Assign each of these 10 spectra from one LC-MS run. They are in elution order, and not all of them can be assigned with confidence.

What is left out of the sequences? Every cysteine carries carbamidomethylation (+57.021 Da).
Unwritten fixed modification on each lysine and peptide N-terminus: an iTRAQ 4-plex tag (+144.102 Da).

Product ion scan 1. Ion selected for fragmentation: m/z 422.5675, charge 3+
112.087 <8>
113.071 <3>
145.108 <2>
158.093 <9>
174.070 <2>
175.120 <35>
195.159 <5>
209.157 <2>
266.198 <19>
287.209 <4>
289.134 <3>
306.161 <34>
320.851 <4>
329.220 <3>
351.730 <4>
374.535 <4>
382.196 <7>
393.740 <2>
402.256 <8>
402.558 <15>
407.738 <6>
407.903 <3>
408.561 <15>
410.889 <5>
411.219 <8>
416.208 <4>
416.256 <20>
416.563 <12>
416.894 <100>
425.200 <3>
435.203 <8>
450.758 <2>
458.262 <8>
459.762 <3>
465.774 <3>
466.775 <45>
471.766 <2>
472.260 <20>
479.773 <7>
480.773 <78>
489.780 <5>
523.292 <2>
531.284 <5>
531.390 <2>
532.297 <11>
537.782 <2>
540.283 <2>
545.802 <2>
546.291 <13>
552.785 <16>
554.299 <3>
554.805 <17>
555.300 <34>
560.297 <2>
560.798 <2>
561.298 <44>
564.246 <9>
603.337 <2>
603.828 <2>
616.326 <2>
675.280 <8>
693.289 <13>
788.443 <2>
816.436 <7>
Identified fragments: {"175.120": "y1 +R", "306.161": "y2 +M", "435.203": "y3 +E", "564.246": "y4 +E", "693.289": "y5 +E", "425.200": "y6²⁺ +R", "209.157": "b1²⁺ +K", "287.209": "b2²⁺ +R", "351.730": "b3²⁺ +E", "480.773": "b5²⁺ +EE", "546.291": "b6²⁺ +M", "158.093": "y1-NH3", "289.134": "y2-NH3", "675.280": "y5-H2O", "407.738": "b4-NH3²⁺", "471.766": "b5-H2O²⁺", "472.260": "b5-NH3²⁺", "537.782": "b6-NH3²⁺", "416.563": "parent-H2O³⁺", "416.894": "parent-NH3³⁺", "112.087": "imm R-NH3", "145.108": "whole tag"}
Candidate sequences:
1. KREEEMR (prob. 0.90)
PTMs: only the fixed ones | Elemental formula: C46[13C]6H92N16[15N]2O16S | Mass error: +0.4 ppm | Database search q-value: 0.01

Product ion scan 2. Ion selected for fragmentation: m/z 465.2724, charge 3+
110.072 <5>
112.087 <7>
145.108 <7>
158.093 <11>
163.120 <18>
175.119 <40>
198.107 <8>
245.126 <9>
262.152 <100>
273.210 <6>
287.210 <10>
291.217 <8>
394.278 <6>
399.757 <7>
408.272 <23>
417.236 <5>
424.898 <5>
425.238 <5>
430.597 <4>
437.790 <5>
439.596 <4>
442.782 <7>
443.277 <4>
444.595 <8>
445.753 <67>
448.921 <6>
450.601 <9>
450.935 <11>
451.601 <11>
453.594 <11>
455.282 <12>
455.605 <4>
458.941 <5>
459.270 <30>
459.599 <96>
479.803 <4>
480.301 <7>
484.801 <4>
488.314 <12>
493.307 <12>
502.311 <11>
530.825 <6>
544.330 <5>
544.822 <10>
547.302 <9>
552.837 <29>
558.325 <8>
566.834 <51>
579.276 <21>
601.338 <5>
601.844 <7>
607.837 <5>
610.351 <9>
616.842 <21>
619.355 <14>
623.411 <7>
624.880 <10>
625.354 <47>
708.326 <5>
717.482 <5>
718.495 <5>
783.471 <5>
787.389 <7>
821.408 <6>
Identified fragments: {"175.119": "y1 +R", "262.152": "y2 +S", "579.276": "y5 +STE", "821.408": "y7 +LE", "547.302": "y8²⁺ +K", "287.210": "b2²⁺ +RK", "408.272": "b4²⁺ +LE", "502.311": "b6²⁺ +ST", "566.834": "b7²⁺ +E", "610.351": "b8²⁺ +S", "158.093": "y1-NH3", "245.126": "y2-NH3", "399.757": "b4-NH3²⁺", "442.782": "b5-H2O²⁺", "443.277": "b5-NH3²⁺", "493.307": "b6-H2O²⁺", "558.325": "b7-NH3²⁺", "459.270": "parent-H2O³⁺", "459.599": "parent-NH3³⁺", "112.087": "imm R-NH3", "145.108": "whole tag"}
Candidate sequences:
1. RKLESTESR (prob. 0.90)
PTMs: only the fixed ones | Elemental formula: C52[13C]6H104N18[15N]2O19 | Mass error: +1.8 ppm | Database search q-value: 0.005

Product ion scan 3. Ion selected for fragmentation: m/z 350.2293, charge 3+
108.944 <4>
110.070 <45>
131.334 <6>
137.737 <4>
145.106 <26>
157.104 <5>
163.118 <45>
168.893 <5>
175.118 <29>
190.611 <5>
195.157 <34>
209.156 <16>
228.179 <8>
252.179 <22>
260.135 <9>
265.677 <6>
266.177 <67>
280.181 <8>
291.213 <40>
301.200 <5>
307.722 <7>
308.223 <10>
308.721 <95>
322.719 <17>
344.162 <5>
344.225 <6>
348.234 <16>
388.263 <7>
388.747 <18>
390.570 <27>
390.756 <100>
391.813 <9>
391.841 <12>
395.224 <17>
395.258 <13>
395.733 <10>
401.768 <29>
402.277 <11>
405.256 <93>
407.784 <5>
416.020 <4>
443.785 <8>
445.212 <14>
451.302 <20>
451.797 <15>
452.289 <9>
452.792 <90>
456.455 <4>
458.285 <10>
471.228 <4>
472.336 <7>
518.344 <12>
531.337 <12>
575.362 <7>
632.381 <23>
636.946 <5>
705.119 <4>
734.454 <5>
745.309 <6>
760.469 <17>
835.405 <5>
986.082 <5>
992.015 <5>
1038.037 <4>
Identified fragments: {"291.213": "y1 +K", "348.234": "y2 +G", "405.256": "y3 +G", "518.344": "y4 +L", "575.362": "y5 +G", "632.381": "y6 +G", "209.156": "b1²⁺ +K", "266.177": "b3²⁺ +GG", "322.719": "b4²⁺ +L", "344.225": "parent-H2O³⁺", "145.106": "whole tag"}
Candidate sequences:
1. KGGLGGK (prob. 0.95)
PTMs: only the fixed ones | Elemental formula: C38[13C]9H85N12[15N]3O11 | Mass error: -10.0 ppm | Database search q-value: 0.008

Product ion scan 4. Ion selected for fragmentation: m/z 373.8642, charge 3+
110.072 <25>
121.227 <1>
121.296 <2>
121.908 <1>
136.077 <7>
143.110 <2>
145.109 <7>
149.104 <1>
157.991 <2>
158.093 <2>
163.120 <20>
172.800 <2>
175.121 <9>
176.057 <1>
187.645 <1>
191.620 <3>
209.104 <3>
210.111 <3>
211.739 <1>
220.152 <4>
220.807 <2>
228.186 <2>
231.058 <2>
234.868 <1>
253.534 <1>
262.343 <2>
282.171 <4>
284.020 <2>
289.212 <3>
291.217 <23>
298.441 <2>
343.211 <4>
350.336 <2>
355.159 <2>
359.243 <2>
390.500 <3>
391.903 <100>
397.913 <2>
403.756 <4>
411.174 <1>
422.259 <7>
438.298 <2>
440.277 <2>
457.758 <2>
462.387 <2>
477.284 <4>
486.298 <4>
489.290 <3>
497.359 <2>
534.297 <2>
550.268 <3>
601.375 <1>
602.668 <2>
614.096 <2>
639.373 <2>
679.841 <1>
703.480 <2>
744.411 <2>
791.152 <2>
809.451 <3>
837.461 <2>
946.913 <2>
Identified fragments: nothing assigned
Candidate sequences: no reliable match

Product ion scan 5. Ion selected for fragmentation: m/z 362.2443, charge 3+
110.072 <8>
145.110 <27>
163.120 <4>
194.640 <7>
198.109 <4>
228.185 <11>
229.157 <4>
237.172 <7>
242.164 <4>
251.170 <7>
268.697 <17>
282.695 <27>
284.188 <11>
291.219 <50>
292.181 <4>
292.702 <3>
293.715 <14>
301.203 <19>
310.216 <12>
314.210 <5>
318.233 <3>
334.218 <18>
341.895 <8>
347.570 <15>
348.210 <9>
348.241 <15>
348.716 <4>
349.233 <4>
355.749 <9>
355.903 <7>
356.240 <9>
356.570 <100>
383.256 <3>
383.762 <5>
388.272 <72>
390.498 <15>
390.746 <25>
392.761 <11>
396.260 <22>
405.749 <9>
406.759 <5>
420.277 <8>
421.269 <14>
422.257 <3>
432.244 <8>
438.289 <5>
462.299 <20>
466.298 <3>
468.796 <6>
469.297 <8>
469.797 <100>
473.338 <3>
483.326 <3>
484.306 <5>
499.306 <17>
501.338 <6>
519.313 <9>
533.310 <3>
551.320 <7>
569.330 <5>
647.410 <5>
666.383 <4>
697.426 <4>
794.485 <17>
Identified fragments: {"291.219": "y1 +K", "388.272": "y2 +P", "194.640": "y2²⁺", "501.338": "y3 +L", "251.170": "y3²⁺", "421.269": "y6²⁺ +QVI", "484.306": "y3-NH3", "356.240": "parent-H2O³⁺", "356.570": "parent-NH3³⁺", "145.110": "whole tag"}
Candidate sequences:
1. VQVILPK (prob. 0.20)
2. RRLGLLGR (prob. 0.15)
More than one peptide fits the precursor and some of the fragments.

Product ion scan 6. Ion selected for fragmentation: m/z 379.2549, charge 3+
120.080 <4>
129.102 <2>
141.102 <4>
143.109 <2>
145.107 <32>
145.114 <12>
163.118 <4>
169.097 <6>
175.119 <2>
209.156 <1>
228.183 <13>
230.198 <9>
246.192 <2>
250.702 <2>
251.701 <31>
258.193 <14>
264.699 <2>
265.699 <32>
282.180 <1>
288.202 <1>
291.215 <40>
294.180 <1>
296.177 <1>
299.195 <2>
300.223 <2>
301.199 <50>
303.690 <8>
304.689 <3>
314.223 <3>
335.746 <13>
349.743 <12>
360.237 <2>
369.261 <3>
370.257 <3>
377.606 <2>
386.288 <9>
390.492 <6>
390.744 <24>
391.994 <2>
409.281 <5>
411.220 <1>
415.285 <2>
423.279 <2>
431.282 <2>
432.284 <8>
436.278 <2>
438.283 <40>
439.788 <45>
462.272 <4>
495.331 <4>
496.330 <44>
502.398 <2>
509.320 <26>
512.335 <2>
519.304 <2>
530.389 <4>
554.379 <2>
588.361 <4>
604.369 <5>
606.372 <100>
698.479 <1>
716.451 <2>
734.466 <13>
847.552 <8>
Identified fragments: nothing assigned
Candidate sequences: no reliable match

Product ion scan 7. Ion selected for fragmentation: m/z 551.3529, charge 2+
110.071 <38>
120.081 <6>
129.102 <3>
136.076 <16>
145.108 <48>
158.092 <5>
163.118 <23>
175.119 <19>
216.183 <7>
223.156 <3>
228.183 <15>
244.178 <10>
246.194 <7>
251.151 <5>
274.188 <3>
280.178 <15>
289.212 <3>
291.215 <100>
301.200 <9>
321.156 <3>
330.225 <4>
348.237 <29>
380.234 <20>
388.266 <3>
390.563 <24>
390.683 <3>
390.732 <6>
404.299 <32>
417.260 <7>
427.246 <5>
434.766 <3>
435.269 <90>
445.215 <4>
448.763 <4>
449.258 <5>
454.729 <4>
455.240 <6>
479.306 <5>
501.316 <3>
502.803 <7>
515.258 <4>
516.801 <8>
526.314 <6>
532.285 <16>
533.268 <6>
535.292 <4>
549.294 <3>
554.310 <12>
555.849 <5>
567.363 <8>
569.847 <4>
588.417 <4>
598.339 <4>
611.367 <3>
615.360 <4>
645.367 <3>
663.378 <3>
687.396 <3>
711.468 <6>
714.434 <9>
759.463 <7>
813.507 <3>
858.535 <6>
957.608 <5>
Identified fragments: nothing assigned
Candidate sequences: unknown

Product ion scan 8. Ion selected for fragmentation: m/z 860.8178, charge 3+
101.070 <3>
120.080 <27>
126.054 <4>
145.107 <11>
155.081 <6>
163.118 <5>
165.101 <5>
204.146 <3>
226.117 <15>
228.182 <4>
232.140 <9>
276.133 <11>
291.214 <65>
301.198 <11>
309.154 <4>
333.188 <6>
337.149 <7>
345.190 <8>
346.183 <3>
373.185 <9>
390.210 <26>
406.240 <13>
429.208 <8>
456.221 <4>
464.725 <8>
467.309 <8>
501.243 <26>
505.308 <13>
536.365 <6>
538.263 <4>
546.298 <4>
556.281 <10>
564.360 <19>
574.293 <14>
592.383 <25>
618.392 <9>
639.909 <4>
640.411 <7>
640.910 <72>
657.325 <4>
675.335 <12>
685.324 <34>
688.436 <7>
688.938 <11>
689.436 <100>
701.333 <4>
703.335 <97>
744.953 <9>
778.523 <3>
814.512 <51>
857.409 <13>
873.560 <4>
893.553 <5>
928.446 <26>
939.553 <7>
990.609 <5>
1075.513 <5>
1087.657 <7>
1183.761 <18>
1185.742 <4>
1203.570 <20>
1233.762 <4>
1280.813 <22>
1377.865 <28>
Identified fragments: nothing assigned
Candidate sequences: no peptide assigned

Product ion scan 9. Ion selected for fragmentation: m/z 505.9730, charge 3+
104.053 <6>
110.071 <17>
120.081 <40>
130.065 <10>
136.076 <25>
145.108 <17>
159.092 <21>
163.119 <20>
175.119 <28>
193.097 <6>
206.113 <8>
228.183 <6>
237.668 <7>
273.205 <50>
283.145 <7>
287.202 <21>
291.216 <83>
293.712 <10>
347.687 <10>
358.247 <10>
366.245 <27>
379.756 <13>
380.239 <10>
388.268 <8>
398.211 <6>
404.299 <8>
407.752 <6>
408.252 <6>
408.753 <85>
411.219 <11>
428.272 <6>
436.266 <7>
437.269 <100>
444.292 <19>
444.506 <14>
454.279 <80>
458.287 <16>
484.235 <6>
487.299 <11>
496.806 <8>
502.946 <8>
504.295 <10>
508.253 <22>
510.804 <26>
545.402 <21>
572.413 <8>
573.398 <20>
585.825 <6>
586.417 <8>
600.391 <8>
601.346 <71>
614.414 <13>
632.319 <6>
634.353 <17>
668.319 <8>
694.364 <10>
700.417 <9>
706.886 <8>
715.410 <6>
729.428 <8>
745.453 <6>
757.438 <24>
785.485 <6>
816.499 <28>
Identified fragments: {"291.216": "y1 +K", "454.279": "y2 +Y", "601.346": "y3 +F", "700.417": "y4 +V", "757.438": "y5 +G", "237.668": "b2²⁺ +KG", "573.398": "b3 +V", "287.202": "b3²⁺", "380.239": "b4²⁺ +W", "816.499": "b5 +G", "408.753": "b5²⁺", "458.287": "b6²⁺ +V", "273.205": "y1-H2O", "436.266": "y2-H2O", "545.402": "a3", "120.081": "imm F", "136.076": "imm Y", "159.092": "imm W", "145.108": "whole tag"}
Candidate sequences:
1. KGVWGVFYK (prob. 0.90)
PTMs: only the fixed ones | Elemental formula: C67[13C]9H114N15[15N]3O14 | Mass error: -0.2 ppm | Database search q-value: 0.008

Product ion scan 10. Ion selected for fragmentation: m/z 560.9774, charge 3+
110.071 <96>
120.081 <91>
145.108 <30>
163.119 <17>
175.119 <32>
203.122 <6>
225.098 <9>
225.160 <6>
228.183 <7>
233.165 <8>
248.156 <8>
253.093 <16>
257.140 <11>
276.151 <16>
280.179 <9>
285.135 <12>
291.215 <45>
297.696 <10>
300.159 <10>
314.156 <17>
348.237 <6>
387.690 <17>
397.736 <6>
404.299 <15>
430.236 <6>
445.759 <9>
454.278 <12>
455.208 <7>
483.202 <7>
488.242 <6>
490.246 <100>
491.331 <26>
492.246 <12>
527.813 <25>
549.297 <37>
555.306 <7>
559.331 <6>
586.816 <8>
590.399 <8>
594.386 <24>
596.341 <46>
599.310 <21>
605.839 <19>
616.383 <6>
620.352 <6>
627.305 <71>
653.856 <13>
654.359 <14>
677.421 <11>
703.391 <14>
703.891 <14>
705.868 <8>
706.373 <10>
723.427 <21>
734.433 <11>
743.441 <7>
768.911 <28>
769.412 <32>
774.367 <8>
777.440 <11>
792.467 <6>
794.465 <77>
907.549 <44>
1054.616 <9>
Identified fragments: nothing assigned
Candidate sequences: not identified

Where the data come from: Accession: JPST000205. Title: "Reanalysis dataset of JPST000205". The sample comes from Homo sapiens. Protease: trypsin. The mass spectrometer was LTQ Orbitrap Velos.